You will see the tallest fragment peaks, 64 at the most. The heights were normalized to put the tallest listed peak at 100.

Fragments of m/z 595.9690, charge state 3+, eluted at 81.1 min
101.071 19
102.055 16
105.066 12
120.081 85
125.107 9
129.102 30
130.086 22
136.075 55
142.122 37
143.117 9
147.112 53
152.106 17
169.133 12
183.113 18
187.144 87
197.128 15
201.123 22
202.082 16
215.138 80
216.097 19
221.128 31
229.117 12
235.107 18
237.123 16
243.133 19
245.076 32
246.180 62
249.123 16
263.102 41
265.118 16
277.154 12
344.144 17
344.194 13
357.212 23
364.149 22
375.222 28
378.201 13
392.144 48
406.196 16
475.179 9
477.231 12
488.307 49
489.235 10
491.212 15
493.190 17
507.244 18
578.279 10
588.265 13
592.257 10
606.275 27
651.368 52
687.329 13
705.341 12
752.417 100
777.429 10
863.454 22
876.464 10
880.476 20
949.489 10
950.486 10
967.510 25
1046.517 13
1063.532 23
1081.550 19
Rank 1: LTFDEVNSQTYLEVK - almost certain
PTMs: none | Formula: C80H124N18O28 | Precursor error: +1.1 ppm | Intensity explained: 89% | Bonds covered: 12 of 14 | Protein match: 33 kDa subunit of oxygen evolving system of photosystem II (AXG93_4295s1910, A0A176WD99) | Residues: 89-103 | Protein's organism: Marchantia polymorpha
Assigned peaks:
  147.112 y1
  246.180 y2
  375.222 y3
  488.307 y4
  651.368 y5
  752.417 y6
  880.476 y7
  967.510 y8
  1081.550 y9
  215.138 b2
  477.231 b4
  606.275 b5
  705.341 b6
  129.102 y1-18
  130.086 y1-17
  357.212 y3-18
  863.454 y7-17
  949.489 y8-18
  950.486 y8-17
  1063.532 y9-18
  197.128 b2-18
  344.194 b3-18
  588.265 b5-18
  687.329 b6-18
  187.144 a2
  578.279 a5
  201.123 internal EV-28
  202.082 internal NS
  216.097 internal SQ
  221.128 internal TF-28
  229.117 internal EV
  235.107 internal FD-28
  237.123 internal TY-28
  243.133 internal LE
  245.076 internal DE
  249.123 internal TF
  263.102 internal FD
  265.118 internal TY
  277.154 internal YL
  344.144 internal DEV
  364.149 internal TFD
  378.201 internal TYL
  392.144 internal FDE
  406.196 internal YLE
  491.212 internal FDEV
  493.190 internal TFDE
  507.244 internal TYLE
  101.071 imm Q
  102.055 imm E
  120.081 imm F
  136.075 imm Y

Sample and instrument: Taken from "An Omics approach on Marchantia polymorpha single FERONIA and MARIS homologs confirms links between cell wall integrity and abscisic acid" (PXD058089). organism=Marchantia polymorpha. Sample details: run type: fraction series; material: thallus with rhizoids; pooled conditions: Tak-1, Tak-2, Mpfer-1, Mpmri-1; extract: strong cation exchange fractionation; fraction: SCX fraction 6. Digestion: trypsin. Tandem mass spectra were obtained on Q Exactive Plus by means of HCD fragmentation.